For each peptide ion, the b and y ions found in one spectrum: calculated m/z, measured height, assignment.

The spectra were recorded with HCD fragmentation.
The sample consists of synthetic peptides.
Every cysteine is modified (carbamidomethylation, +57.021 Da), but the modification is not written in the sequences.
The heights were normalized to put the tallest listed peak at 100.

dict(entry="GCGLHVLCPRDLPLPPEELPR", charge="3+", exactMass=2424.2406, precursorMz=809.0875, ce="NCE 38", masses=np.array([175.119,218.059,272.172,275.081,370.701,385.256,419.227,514.298,525.224,633.298,643.341,689.840,737.376,738.366,740.394,764.928,794.908,837.446,844.943,897.407,901.485,950.531,951.019,956.482,1019.549,1047.583,1104.602,1160.667,1275.694]), heights=np.array([45,31,30,53,11,31,33,28,33,25,6,6,4,6,46,20,15,88,24,5,99,7,100,6,67,39,17,24,5]), ion=["y1+","b2+","y2+","b3+","y6++","y3+","y7++","y4+","b5+","b11++","y5+","b12++","b7+","b13++","y6+","y13++","b14++","y7+","y14++","b8+","y15++","y8+","y16++","b17++","y17++","y9+","y19++","y10+","y11+"])

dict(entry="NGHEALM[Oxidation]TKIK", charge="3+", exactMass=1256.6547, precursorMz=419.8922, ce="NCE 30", masses=np.array([147.113,260.197,388.292,438.173,489.340,509.210,543.802,622.294,636.375]), heights=np.array([100,42,28,10,59,60,26,36,30]), ion=["y1+","y2+","y3+","b4+","y4+","b5+","y9++","b6+","y5+"])

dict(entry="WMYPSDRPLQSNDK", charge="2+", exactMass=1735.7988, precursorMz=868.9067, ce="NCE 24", masses=np.array([147.113,262.140,318.127,463.215,481.190,628.815,710.347,775.867,780.302,795.854,936.403,957.511,1256.623]), heights=np.array([13,10,60,10,27,59,100,19,15,11,16,33,58]), ion=["y1+","y2+","b2+","y4+","b3+","y11++","y12++","y13++","b6+","b13++","b7+","y8+","y11+"])

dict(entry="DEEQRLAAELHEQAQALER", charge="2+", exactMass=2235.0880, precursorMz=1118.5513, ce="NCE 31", masses=np.array([175.119,658.279,687.378,810.884,815.437,874.914,910.432,931.995,944.480,996.516,1042.480,1061.038,1081.538,1194.623,1323.665,1394.702,1465.739]), heights=np.array([33,5,3,3,17,3,11,51,4,30,16,100,3,14,3,4,4]), ion=["y1+","b5+","y6+","b14++","y7+","b15++","b16++","y16++","y8+","y17++","b9+","y18++","y9+","y10+","y11+","y12+","y13+"])

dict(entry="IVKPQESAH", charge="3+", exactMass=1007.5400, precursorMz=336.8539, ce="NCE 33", masses=np.array([156.077,227.114,314.146,334.654,398.701,443.188,571.247,668.300]), heights=np.array([100,17,20,40,12,27,16,96]), ion=["y1+","y2+","y3+","y6++","y7++","y4+","y5+","y6+"])

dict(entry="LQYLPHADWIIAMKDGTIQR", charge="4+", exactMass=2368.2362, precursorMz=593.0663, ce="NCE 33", masses=np.array([175.119,242.150,405.213,409.230,474.750,510.269,566.811,574.331,585.638,617.989,618.319,619.322,655.684,689.358,710.038,716.392,773.906,809.424,817.453,877.954,926.480,926.974,948.493,1019.530,1124.552,1132.614]), heights=np.array([12,36,11,9,13,9,22,37,27,100,88,6,10,53,10,7,11,30,24,15,49,49,20,22,7,9]), ion=["y1+","b2+","b3+","y7++","y8++","y9++","y10++","y5+","y15+++","y16+++","b16+++","b10++","y17+++","y6+","y18+++","y12++","y13++","y14++","y7+","y15++","y16++","b16++","y8+","y9+","b9+","y10+"])

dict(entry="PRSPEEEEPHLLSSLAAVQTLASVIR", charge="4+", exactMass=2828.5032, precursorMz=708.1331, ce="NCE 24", masses=np.array([175.119,288.203,329.716,380.240,387.271,444.269,474.303,493.803,529.322,530.258,545.341,564.840,567.953,591.632,594.768,615.311,648.334,651.310,658.425,664.898,691.020,724.703,759.472,762.397,786.076,794.884,815.087,851.426,886.944,922.463,971.997,986.599,1036.026,1086.550]), heights=np.array([9,10,2,5,12,19,41,8,2,1,84,1,2,33,3,41,36,8,43,4,12,49,57,3,6,4,3,18,39,100,32,2,8,3]), ion=["y1+","y2+","y6++","y7++","y3+","y8++","y4+","y9++","y10++","b14+++","y5+","y11++","b15+++","b16+++","b10++","b17+++","b18+++","b11++","y6+","y13++","b19+++","b20+++","y7+","b21+++","b22+++","b14++","b23+++","b15++","b16++","b17++","b18++","y9+","b19++","b20++"])

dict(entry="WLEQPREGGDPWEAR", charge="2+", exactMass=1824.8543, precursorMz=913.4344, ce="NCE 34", masses=np.array([175.119,246.156,300.171,429.213,635.302,658.331,699.331,763.853,810.426,887.401,1016.443,1053.511,1168.538,1451.670,1580.713]), heights=np.array([14,24,6,4,2,100,3,2,2,3,2,2,66,2,4]), ion=["y1+","y2+","b2+","b3+","y11++","y5+","y12++","y13++","b6+","y8+","y9+","b9+","b10+","b12+","b13+"])